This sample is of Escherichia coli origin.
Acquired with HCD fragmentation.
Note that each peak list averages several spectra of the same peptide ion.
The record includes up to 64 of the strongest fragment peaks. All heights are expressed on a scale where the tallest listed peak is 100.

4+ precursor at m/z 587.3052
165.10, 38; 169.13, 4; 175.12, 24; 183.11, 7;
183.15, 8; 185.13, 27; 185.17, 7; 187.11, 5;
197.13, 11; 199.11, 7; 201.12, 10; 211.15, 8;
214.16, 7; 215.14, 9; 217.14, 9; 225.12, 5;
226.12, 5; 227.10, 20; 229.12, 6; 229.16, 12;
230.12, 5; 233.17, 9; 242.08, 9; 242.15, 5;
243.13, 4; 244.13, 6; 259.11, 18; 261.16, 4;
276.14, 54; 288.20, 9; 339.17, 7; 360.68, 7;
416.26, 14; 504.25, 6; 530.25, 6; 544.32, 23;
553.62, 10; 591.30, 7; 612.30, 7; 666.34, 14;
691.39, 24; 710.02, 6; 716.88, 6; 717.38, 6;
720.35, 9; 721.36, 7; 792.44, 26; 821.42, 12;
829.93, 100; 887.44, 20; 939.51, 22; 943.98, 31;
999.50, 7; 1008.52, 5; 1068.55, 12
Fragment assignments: y1 (175.12), y2 (288.20), y3 (416.26), y4 (544.32), y5 (691.39), y6 (792.44), y7 (939.51), y8 (1068.55), y11++ (716.88), y13++ (829.93), y13+++ (553.62), y14++ (887.44), y15++ (943.98), y17+++ (721.36), b2 (185.13), y13-NH3++ (821.42), y16-NH3++ (999.50), internal PE-CO (199.11), internal LD-CO (201.12), internal QL-CO (214.16), internal PE (227.10), internal LD (229.12), internal LF-CO (233.17), internal QL (242.15), internal LF (261.16), internal FQ (276.14), internal FQLD (504.25), internal PERAH (591.30), internal PERAHE (720.35), y11++ isotope (717.38)
Assignment: ALFQLDPERAHEFTFQQLR
Confidence: 0.99
Calculated mass: 2345.1917 Da
Species: Escherichia coli